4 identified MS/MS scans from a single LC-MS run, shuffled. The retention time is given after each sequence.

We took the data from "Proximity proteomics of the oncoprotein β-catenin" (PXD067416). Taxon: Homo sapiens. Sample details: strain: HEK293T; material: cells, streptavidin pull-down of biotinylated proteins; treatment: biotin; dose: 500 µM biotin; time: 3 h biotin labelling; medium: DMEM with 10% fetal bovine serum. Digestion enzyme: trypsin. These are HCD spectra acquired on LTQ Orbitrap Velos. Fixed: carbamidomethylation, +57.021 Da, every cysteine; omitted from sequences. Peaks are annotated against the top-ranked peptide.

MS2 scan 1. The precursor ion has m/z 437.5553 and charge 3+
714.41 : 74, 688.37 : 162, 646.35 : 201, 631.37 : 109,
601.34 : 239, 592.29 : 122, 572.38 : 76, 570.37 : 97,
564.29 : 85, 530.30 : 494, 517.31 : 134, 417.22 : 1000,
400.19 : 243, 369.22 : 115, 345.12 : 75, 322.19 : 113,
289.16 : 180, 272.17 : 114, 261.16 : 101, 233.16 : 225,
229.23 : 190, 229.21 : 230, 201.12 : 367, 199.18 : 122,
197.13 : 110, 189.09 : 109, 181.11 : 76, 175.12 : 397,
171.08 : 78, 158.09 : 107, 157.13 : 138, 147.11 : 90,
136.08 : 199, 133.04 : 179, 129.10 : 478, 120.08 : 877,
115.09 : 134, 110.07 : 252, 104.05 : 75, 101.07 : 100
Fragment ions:
y1+ +R	175.12
y2+ +N	289.16
y3+ +Q	417.22
y4+ +I	530.30
y5+ +A	601.34
y6+ +S	688.37
b2+ +FI	261.16
y1-NH3+	158.09
y3-NH3+	400.19
a2+	233.16
int. TS-H2O	171.08
int. TS	189.09
Q immonium	101.07
F immonium	120.08
C(cam) immonium	133.04
Leading candidate: FICTTSAIQNR, 0.99
Recorded at 44.3 min

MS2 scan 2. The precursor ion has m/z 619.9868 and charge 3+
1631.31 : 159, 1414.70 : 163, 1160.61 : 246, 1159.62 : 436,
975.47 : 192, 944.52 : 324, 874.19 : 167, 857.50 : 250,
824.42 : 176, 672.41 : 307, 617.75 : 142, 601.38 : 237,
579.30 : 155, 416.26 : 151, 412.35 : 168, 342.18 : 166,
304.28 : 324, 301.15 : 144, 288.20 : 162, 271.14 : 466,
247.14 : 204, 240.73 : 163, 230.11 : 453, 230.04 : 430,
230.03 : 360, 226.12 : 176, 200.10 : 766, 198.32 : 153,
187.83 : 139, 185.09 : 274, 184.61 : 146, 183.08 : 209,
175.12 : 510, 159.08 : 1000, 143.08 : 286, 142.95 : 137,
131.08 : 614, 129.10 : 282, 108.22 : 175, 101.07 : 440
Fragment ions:
y1+ +R	175.12
y2+ +L	288.20
y3+ +Q	416.26
y5+ +GK	601.38
y6+ +A	672.41
y8+ +NA	857.50
y9+ +S	944.52
y11+ +TN	1159.62
b2+ +SA	159.08
b3+ +A	230.11
a2+	131.08
int. AAG	200.10
int. AAQ	271.14
int. AQT	301.15
int. AAQA	342.18
Q immonium	101.07
Leading candidate: SAAQAAAQTNSNAAGKQLR, 0.99
Recorded at 18.7 min

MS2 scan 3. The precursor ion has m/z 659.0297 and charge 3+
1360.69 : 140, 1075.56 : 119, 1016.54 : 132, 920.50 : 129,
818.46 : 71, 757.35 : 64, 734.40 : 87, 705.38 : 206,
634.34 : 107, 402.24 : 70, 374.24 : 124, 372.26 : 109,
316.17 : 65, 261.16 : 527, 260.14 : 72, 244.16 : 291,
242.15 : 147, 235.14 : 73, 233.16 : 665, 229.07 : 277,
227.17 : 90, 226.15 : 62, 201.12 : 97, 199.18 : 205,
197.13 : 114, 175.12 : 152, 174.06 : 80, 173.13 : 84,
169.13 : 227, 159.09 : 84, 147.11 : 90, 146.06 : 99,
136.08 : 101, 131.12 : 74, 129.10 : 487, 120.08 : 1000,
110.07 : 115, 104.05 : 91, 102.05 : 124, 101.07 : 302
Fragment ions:
y1+ +K	147.11
y2+ +P	244.16
y3+ +K	372.26
y5+ +MM	634.34
y6+ +A	705.38
y7+ +I	818.46
y9+ +EQ	1075.56
y12+ +GEV	1360.69
b2+ +FL	261.16
b3+ +I	374.24
y1-H2O+	129.10
y2-H2O+	226.15
a2+	233.16
int. LI-CO	199.18
int. LI	227.17
int. LQ	242.15
int. MK	260.14
int. IAM	316.17
Q immonium	101.07
E immonium	102.05
M immonium	104.05
F immonium	120.08
Leading candidate: FLILQGEVEQIAMMKPK, 0.99
Recorded at 83.0 min

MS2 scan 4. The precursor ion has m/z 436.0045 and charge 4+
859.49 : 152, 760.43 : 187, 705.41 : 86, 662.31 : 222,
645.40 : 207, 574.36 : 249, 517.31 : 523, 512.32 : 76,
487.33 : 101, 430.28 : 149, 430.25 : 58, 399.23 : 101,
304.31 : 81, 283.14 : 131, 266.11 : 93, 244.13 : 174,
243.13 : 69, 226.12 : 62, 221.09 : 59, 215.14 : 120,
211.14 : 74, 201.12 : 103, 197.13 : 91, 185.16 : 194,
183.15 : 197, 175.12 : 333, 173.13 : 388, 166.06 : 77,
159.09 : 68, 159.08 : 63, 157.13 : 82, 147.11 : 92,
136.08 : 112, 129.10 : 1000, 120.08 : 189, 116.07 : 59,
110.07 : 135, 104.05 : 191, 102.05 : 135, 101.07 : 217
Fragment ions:
y1+ +R	175.12
y4+ +GVV	430.28
y5+ +S	517.31
y6+ +K	645.40
y7+ +D	760.43
y8+ +V	859.49
y8++	430.25
b4+	399.23
b5+ +I	512.32
b3-NH3+	283.14
int. SGV-H2O	226.12
int. SGV	244.13
Q immonium	101.07
E immonium	102.05
Leading candidate: NGKVIQEIVDKSGVVR, 0.99
Recorded at 62.2 min